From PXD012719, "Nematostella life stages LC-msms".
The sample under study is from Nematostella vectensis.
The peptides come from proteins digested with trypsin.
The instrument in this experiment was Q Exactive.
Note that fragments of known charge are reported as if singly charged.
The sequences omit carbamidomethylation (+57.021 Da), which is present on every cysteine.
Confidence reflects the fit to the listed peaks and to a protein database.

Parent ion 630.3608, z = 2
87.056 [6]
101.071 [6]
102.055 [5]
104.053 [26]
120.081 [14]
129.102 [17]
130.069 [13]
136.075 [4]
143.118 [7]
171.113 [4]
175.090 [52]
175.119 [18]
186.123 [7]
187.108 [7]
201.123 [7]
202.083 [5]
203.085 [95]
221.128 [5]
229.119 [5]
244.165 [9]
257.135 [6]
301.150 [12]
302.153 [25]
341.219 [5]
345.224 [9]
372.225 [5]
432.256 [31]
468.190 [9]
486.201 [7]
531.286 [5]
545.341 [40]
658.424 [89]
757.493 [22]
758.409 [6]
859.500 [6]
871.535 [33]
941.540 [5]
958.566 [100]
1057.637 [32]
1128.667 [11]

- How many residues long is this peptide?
  It contains 12 residues.

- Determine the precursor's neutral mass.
  Subtract 1.00728 from the m/z and multiply the result by 2: 1258.707 Da.

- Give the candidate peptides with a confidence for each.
  MAVSNVLISGLR [99%]

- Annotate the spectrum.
  958.566 → y9
203.085 → b2
658.424 → y6
175.090 → a2
545.341 → y5
871.535 → y8
1057.637 → y10
432.256 → y4
104.053 → immonium M
302.153 → b3
757.493 → y7
175.119 → y1
301.150 → int. VSN
1128.667 → y11
345.224 → y3
486.201 → b5-NH3
201.123 → int. IS
143.118 → int. AV-CO
187.108 → int. VS
87.056 → immonium N
941.540 → y9-NH3
202.083 → int. SN
171.113 → int. AV